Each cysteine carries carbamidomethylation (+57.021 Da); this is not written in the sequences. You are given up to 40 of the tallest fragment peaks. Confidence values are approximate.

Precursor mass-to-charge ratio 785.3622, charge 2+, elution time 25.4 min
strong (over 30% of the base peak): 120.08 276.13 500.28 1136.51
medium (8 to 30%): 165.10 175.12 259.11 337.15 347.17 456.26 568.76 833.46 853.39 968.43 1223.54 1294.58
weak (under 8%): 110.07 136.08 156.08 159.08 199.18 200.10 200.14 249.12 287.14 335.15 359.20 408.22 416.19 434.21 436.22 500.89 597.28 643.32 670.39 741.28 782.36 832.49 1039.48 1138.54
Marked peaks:
120.08  imm(F)
276.13  b2
1294.58  y12
175.12  y1
347.17  b3
853.39  y7
1223.54  y11
259.11  b2-NH3
568.76  y10++
968.43  y8
782.36  y6
597.28  y4
335.15  y2
200.10  int QA
416.19  b4-H2O
434.21  b4
287.14  int QAS
159.08  int AS
136.08  imm(Y)
First choice: FQASPADAGQYVCR
Confidence in the match: 99%
Competing matches: none found
Elemental formula: C67H100N20O22S
Calculated monoisotopic mass: 1568.7042 Da
Mass error: +3.6 ppm
Source protein: Basement membrane-specific heparan sulfate proteoglycan core protein (HSPG2, P98160)
Protein's organism: Homo sapiens
Measured neutral mass: 1568.710 Da

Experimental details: The analysed material came from Homo sapiens. Sample conditions: material: urine; clinical group: healthy; extract: protein fraction (ultrafiltration retentate, digested); fraction: fraction 3-5; method: LC-MS/MS, Q Exactive. Which fragmentation method? HCD.